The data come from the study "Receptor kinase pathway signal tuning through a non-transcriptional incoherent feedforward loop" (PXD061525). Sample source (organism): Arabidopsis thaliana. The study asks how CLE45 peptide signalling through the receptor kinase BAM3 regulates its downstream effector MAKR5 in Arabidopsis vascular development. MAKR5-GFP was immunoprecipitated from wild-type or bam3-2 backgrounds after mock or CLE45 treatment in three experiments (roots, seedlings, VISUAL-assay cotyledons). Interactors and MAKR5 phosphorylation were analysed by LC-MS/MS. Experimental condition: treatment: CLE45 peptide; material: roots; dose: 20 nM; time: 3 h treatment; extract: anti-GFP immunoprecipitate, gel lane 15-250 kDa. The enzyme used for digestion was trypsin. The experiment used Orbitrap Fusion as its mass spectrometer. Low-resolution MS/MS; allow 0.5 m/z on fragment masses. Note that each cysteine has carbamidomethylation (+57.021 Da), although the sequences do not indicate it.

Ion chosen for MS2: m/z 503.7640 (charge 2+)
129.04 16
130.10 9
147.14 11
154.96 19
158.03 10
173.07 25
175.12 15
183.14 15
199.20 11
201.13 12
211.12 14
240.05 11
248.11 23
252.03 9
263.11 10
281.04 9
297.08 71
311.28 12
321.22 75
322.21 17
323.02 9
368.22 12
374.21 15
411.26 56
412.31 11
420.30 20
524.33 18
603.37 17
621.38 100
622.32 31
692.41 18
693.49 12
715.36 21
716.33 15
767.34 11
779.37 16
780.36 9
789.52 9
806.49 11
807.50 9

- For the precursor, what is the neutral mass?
  1005.513 Da, where the mass equals 2 times (m/z − 1.00728).

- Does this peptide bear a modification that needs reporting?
  Negative.

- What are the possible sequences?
  EANAPIYTK
How sure: 99%

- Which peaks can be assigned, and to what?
  - 621.38: y5
- 297.08: b3-H2O
- 411.26: y3
- 622.32: y5 isotope
- 173.07: a2
- 248.11: y2
- 524.33: y4
- 692.41: y6
- 603.37: y5-H2O
- 129.04: y1-H2O
- 183.14: b2-H2O
- 368.22: b4-H2O
- 201.13: b2
- 311.28: y5++
- 147.14: y1
- 806.49: y7
- 412.31: y3 isotope

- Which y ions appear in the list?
  y1, y2, y3, y4, y5, y6 and y7.

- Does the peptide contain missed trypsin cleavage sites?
  Missed sites: 0.

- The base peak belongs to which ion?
  m/z 621.38 represents y5, namely the last 5 residues (PIYTK), charge 1+.

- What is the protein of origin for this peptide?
  DNA replication licensing factor MCM3 (MCM3, Q9FL33), residues 262 to 270 (shared; other genes: 2).